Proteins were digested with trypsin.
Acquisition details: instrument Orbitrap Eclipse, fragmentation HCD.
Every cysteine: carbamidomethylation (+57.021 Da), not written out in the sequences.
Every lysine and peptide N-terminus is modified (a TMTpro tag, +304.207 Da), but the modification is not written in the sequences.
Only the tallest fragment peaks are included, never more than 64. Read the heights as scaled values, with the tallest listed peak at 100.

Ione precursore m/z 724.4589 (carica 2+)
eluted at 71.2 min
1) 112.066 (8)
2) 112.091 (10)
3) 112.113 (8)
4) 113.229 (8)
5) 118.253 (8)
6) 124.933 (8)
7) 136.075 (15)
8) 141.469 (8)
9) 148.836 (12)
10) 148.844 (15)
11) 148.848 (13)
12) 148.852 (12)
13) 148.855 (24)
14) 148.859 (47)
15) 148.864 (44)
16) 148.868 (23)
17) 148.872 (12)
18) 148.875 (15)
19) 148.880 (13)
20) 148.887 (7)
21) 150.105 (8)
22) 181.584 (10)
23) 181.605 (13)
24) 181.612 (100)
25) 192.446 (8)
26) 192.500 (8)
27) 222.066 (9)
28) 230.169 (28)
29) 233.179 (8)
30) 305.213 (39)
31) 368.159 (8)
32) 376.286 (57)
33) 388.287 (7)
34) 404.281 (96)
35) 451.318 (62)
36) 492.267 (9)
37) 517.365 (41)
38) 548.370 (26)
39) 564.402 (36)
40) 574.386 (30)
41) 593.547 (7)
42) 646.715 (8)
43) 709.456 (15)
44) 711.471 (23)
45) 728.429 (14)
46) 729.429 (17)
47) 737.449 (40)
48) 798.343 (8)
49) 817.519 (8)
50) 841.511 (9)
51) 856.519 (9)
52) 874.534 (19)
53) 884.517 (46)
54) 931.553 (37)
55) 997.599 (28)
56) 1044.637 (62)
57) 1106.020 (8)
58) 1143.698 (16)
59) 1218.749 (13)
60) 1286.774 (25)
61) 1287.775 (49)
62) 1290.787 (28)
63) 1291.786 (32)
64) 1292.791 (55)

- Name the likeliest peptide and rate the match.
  {"VLGYFLK": "firm"}

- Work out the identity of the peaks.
  451.32 y1 +K
564.40 y2 +L
711.47 y3 +F
874.53 y4 +Y
931.55 y5 +G
1044.64 y6 +L
404.28 b1 +V
517.37 b2 +L
574.39 b3 +G
737.45 b4 +Y
884.52 b5 +F
997.60 b6 +L
856.52 y4-18
376.29 a1
709.46 a4
368.16 internal-GYF
136.08 Imm-Y
305.21 cleaved tag

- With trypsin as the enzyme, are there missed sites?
  It has none.